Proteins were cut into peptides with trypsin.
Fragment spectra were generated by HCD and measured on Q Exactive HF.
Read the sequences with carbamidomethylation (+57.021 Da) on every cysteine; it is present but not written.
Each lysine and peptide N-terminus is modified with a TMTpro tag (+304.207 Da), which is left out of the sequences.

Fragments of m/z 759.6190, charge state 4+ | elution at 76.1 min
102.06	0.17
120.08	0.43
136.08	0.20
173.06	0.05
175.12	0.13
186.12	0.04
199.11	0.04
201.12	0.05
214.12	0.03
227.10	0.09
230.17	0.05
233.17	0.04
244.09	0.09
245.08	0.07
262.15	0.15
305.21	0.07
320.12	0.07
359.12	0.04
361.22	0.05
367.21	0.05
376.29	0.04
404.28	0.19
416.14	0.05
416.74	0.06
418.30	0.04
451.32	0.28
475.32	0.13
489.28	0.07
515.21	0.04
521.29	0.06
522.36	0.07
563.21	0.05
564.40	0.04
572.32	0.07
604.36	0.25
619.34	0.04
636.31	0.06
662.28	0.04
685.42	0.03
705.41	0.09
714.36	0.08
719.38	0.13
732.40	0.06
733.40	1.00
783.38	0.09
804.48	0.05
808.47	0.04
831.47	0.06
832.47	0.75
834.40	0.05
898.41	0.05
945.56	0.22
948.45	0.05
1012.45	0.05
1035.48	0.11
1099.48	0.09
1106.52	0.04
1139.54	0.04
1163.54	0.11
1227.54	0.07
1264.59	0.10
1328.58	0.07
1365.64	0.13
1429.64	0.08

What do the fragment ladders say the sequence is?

The 4+ precursor ion, m/z 759.6190, has neutral mass 3034.447 Da.

The y ladder begins at 19.018 (water plus a proton) and is read from the C-terminus:
y1 175.12: +156.10 = R
y2 262.15: +87.03 = S
y3 361.22: +99.07 = V
y4 489.28: +128.06 = Q
y5 636.31: +147.03 = M(+15.99)
y6 783.38: +147.07 = F
y7 898.41: +115.03 = D
y8 1012.45: +114.04 = N
y9 1099.48: +87.03 = S
y? 1227.54: +128.06 = perhaps Q, or A + G (order unknown)
y? 1328.58: +101.04 = T
y? 1429.64: +101.06 = T
Mass difference, last y ion to MH+: 1605.81 = a gap, not read here

b ions read from the N-terminal end; the starting point is a proton (1.007):
b1 404.28: +403.27 = V with the terminal +304.21
b2 475.32: +71.04 = A
b3 604.36: +129.04 = E
b4 733.40: +129.04 = E
b5 832.47: +99.07 = V
b6 945.56: +113.09 = L/I

The complement of y 1429.64 lies 661.26 from b 945.56: a gap, not read here

What the steps support is VAEEVL[gap 661.26]TT[gap 128.06]SNDFM[Oxidation]QVSR; they leave the rest open. Any L could be I.

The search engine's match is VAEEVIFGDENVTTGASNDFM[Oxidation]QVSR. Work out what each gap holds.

FGDENV weighs 661.271, for the gap of 661.26.
GA weighs 128.059, for the gap of 128.06.
Peptide mass: 3034.451 Da (calculated).

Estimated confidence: very high
Labelled peaks:
ion	m/z
imm(E)	102.06
imm(F)	120.08
int GD	173.06
y1	175.12
int NV-CO	186.12
int VT	201.12
int NV	214.12
int EN	244.09
int DE	245.08
y2	262.15
tag ion	305.21
int FGD	320.12
int DEN	359.12
y3	361.22
a1	376.29
b1	404.28
int GDEN	416.14
b2	475.32
y4	489.28
y5-CH4SO	572.32
b3	604.36
y5	636.31
a4	705.41
y6-CH4SO	719.38
b4	733.40
y6	783.38
a5	804.48
b5	832.47
y7	898.41
b6	945.56
y8-CH4SO	948.45
y8	1012.45
y9-CH4SO	1035.48
y9	1099.48
y10-CH4SO	1106.52
y11-CH4SO	1163.54
y11	1227.54
y12-CH4SO	1264.59
y12	1328.58
y13-CH4SO	1365.64
y13	1429.64